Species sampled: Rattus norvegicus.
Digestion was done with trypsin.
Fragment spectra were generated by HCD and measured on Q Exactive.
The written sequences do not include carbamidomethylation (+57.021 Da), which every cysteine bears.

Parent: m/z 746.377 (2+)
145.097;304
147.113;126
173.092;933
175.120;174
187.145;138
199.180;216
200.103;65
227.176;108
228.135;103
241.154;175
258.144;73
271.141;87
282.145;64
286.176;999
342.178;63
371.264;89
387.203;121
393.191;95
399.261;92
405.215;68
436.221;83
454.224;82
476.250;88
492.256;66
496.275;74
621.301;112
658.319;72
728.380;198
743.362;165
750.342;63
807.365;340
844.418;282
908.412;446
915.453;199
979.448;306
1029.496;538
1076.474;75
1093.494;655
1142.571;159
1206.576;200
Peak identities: a2 = 145.097, b2 = 173.092, y1 = 175.120, int. LI-CO = 199.180, int. LI = 227.176, int. IN = 228.135, b3 = 286.176, a4 = 371.264, y3 = 393.191, b4 = 399.261, y4 = 492.256, b5-NH3 = 496.275, y5 = 621.301, y7-CH4SO = 743.362, y6 = 750.342, y7 = 807.365, y8-CH4SO = 844.418, y8 = 908.412, y9-CH4SO = 915.453, y9 = 979.448, y10-CH4SO = 1029.496, y10-NH3 = 1076.474, y10 = 1093.494, y11-CH4SO = 1142.571, y11 = 1206.576
Interpretation: TALINATGEEVAM(ox)R - 99%
Mods: oxidation on M13
Residues the ladder does not order: T1-A2, A12-M13